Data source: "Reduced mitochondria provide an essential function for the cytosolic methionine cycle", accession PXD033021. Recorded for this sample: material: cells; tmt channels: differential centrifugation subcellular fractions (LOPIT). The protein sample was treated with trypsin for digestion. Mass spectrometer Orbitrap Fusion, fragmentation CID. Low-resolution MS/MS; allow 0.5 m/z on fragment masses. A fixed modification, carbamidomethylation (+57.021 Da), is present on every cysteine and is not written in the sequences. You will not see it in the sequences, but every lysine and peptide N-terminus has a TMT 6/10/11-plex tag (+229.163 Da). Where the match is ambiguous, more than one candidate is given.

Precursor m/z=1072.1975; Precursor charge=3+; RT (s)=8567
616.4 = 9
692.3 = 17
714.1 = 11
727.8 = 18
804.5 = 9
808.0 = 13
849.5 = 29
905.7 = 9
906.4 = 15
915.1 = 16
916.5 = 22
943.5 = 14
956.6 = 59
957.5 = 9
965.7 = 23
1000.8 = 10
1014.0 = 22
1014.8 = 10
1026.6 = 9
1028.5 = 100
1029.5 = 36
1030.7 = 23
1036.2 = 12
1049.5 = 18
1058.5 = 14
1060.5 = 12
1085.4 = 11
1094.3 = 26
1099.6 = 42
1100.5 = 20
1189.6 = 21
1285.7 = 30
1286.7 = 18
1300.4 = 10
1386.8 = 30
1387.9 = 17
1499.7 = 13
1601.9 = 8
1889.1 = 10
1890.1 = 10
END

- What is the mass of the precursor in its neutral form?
  Subtract 1.00728 from the m/z and multiply the result by 3: 3213.571 Da.

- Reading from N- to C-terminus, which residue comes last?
  Arginine, written R.

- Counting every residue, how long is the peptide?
  Residues: 26.

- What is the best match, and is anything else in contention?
  * LTSEGAQICHGACTLTWAPWEWVGVR | 99%

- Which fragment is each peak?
  m/z 616.4: y5
m/z 1028.5: y8 +PWE
m/z 1099.6: y9 +A
m/z 1285.7: y10 +W
m/z 1386.8: y11 +T
m/z 1499.7: y12 +L
m/z 1014.0: y17++
m/z 1189.6: b9
m/z 692.3: b11++ +HG
m/z 727.8: b12++ +A
m/z 808.0: b13++ +C
m/z 915.1: b15++ +TL
m/z 965.7: b16++ +T
m/z 1058.5: b17++ +W
m/z 1094.3: b18++ +A
m/z 1300.4: b21++ +PWE
m/z 849.5: b14-H2O++
m/z 956.6: b16-H2O++
m/z 1049.5: b17-H2O++
m/z 916.5: b7 or y15++
m/z 1100.5: y9 isotope
m/z 1286.7: y10 isotope
m/z 1387.9: y11 isotope

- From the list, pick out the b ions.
  b9, b11, b12, b13, b15, b16, b17, b18 and b21.

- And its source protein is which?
  Tenascin (PAPYR_951, A0ABQ8UT77), residues 2337 to 2362.

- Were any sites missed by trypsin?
  None were missed.